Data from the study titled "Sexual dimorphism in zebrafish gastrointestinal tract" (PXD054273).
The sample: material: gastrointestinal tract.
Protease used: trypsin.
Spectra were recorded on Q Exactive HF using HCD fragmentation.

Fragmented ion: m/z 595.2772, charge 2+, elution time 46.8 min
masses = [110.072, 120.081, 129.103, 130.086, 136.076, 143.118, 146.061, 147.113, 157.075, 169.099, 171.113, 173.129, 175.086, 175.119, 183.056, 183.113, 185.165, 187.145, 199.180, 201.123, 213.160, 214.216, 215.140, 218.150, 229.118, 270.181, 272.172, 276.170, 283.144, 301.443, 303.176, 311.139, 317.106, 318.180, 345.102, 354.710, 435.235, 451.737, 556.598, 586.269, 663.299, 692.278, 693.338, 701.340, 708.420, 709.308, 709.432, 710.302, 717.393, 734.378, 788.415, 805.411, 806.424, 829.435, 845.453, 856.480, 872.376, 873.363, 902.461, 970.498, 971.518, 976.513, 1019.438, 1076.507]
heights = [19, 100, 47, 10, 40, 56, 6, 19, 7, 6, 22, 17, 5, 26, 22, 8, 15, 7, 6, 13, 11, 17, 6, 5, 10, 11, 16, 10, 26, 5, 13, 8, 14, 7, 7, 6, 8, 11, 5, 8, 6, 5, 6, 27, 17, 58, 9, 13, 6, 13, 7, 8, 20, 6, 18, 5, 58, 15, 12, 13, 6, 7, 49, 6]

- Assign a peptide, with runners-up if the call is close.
  GIFYNC(+57.02)YPR, probability 99%

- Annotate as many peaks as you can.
  y1 +R 175.119; y2 +P 272.172; y3 +Y 435.235; y5 +NC(+57.02) 709.308; y6 +Y 872.376; y7 +F 1019.438; b2 +GI 171.113; b3 +F 318.180; y5-NH3 692.278; a2 143.118; p-H2O^2+ 586.269; internal FY-CO 283.144; internal FY 311.139; Imm-F 120.081; Imm-Y 136.076